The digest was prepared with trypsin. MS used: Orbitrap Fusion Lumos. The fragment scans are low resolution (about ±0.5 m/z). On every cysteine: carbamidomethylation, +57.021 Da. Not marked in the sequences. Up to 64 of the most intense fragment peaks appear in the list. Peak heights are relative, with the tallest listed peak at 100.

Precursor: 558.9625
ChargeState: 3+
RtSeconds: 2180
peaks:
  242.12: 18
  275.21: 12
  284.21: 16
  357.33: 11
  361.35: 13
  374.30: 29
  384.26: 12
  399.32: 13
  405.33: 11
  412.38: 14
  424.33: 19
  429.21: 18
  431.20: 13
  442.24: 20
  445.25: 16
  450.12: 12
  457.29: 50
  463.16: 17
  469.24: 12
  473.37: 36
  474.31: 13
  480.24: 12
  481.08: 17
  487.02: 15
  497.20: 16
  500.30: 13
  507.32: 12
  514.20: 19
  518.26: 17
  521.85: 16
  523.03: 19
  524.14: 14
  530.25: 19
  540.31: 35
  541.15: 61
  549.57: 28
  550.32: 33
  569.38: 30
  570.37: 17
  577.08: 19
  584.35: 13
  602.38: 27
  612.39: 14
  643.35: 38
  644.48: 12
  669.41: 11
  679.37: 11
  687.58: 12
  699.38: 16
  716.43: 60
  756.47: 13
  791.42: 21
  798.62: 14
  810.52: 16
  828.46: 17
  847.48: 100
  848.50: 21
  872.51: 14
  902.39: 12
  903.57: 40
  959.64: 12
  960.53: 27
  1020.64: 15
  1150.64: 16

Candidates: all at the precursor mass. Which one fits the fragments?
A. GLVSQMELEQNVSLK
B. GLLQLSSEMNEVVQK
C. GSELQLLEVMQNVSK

B (GLLQLSSEMNEVVQK).

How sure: near certain
What each peak is: y2 (275.21), y3 (374.30), y4 (473.37), y5 (602.38), y6 (716.43), y7 (847.48), y7^2 (424.33), y10 (1150.64), b3 (284.21), b4 (412.38), b6 (612.39), b8 (828.46), b5-H2O (507.32), b8-H2O (810.52), a4 (384.26), b7 or y6-NH3 (699.38), y4+i (474.31), y7+i (848.50)